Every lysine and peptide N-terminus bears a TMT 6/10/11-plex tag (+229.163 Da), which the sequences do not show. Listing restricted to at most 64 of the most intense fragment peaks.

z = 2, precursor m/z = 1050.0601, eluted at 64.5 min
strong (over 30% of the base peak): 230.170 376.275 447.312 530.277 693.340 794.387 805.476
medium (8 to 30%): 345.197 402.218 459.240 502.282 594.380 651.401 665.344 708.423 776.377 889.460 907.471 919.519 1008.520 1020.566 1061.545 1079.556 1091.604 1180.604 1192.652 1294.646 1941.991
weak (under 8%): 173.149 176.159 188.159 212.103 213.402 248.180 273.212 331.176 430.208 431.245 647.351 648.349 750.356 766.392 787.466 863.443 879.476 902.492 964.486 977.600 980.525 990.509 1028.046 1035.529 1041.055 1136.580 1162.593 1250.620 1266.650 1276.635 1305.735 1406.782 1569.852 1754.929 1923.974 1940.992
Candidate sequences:
  DGGAYTLTATNPGGFAK | confident
Mods: only the fixed ones | Calculated monoisotopic mass: 2098.1101 Da | Mass error: -2.1 ppm | Explained intensity: 88% | Taxon: Equus caballus | Observed mass: 2098.106 Da | Residues whose order the peaks leave open: none
Peak annotations: 212.103 internal-NP, 230.170 cleaved tag, 345.197 b1+, 376.275 y1+, 402.218 b2+, 430.208 internal-PGGFA, 431.245 a3+, 447.312 y2+, 459.240 b3+, 502.282 a4+, 530.277 b4+, 594.380 y3+, 651.401 y4+, 665.344 a5+, 693.340 b5+, 708.423 y5+, 766.392 a6+, 776.377 b6-H2O+, 794.387 b6+, 805.476 y6+, 879.476 a7+, 889.460 b7-H2O+, 902.492 y7-NH3+, 907.471 b7+, 919.519 y7+, 980.525 a8+, 990.509 b8-H2O+, 1008.520 b8+, 1020.566 y8+, 1041.055 prec-H2O++, 1061.545 b9-H2O+, 1079.556 b9+, 1091.604 y9+, 1162.593 b10-H2O+, 1180.604 b10+, 1192.652 y10+, 1266.650 a11+, 1276.635 b11-H2O+, 1294.646 b11+, 1305.735 y11+, 1406.782 y12+, 1569.852 y13+, 1754.929 y16+

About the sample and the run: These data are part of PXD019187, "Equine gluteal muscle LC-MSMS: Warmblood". The material is from Equus caballus. Sample conditions: strain: Warmblood; material: gluteus medius muscle; mixed groups: myofibrillar myopathy and control horses in one TMT10 set; extract: RIPA buffer protein extract, tryptic peptides. Proteins were cut into peptides with trypsin. Spectra from Q Exactive HF.